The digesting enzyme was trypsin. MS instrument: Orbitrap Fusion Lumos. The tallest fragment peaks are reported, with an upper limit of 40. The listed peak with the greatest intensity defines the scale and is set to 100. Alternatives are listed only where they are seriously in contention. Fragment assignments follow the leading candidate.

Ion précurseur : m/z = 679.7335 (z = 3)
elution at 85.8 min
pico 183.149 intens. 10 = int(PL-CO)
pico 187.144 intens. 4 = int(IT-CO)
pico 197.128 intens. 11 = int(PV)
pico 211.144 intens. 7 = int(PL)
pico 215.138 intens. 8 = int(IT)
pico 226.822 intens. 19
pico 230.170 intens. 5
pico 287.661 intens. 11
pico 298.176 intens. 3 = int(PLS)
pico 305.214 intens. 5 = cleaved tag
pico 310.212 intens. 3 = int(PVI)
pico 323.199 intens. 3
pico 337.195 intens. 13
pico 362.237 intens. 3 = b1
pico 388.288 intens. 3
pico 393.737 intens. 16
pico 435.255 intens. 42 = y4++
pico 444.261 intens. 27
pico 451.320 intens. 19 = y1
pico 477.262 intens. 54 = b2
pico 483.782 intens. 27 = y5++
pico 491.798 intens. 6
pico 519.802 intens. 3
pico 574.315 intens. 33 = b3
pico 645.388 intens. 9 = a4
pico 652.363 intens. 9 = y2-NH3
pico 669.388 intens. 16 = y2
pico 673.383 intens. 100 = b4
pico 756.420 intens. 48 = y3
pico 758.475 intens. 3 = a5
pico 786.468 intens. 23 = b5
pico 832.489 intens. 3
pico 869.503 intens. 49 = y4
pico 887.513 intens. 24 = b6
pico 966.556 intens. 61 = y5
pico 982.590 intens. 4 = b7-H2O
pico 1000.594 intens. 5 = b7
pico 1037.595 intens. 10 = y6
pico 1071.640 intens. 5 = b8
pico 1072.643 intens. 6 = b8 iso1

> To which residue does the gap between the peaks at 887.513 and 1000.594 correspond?
The gap amounts to 113.081; the matching residue is leucine or isoleucine (L/I) at residue mass 113.084.

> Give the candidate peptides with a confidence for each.
#1 (tmtpro)-GDPVITIAPLSW(diox)K(tmtpro), probability 0.90

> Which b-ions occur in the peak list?
b1, b2, b3, b4, b5, b6, b7 and b8.